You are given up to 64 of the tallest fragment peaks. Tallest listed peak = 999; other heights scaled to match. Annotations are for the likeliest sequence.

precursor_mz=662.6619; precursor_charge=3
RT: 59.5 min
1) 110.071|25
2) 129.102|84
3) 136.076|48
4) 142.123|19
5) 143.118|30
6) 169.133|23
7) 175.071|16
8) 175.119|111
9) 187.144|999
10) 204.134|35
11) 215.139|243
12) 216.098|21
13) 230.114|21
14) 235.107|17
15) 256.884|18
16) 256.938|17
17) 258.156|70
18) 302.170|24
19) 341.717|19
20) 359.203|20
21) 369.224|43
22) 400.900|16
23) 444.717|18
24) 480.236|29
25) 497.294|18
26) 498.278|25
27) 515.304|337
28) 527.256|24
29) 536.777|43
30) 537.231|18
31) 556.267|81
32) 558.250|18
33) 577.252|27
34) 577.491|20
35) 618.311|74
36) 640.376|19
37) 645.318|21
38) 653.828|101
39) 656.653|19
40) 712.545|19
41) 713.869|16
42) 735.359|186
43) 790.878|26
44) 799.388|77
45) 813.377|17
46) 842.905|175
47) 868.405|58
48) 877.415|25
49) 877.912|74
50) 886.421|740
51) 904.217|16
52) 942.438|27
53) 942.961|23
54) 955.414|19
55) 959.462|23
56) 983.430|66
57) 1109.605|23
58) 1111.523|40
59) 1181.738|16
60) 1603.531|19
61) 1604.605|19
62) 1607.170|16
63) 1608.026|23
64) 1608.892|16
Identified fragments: 175.12 y1+ +R, 515.30 y4+ +PSR, 258.16 y4++, 444.72 y8++, 959.46 y9+ +A, 480.24 y9++, 536.78 y10++ +L, 618.31 y11++ +Y, 653.83 y12++ +A, 735.36 y13++ +Y, 799.39 y14++ +Q, 842.91 y15++ +S, 886.42 y16++ +S, 942.96 y17++ +L, 215.14 b2+ +TL, 302.17 b3+ +S, 497.29 y4-H2O+, 498.28 y4-NH3+, 942.44 y9-NH3+, 645.32 y12-NH3++, 790.88 y14-NH3++, 877.42 y16-H2O++, 877.91 y16-NH3++, 187.14 a2+, 656.65 p-H2O+++, 175.07 SS internal, 216.10 SQ internal, 235.11 YA internal, 136.08 immonium Y
Ranked matches: {"TLSSQYAYLASNGDPSRR": "99%"}
Modified residues: none
Protein match: Vacuolar H-ATPase V1 sector, subunit C (A0A0F7SUN0)
Position in protein: 345-362
Protein's organism: Phaffia rhodozyma
Precursor neutral mass: 1984.964 Da
Stretches of unproven order: S11-D14, P15-R17

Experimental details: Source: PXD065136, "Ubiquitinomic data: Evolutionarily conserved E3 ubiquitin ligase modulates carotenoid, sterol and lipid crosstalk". Species of origin: Phaffia rhodozyma. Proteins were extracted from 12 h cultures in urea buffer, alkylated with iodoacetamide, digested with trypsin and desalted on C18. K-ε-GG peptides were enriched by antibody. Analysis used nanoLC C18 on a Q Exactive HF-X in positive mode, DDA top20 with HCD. The sample: strain: CBS 6938; material: cells; time: 12 h culture; extract: K-ε-GG ubiquitin remnant peptide enrichment. Cleaved with trypsin. Precursors were fragmented using HCD; instrument: Q Exactive HF-X.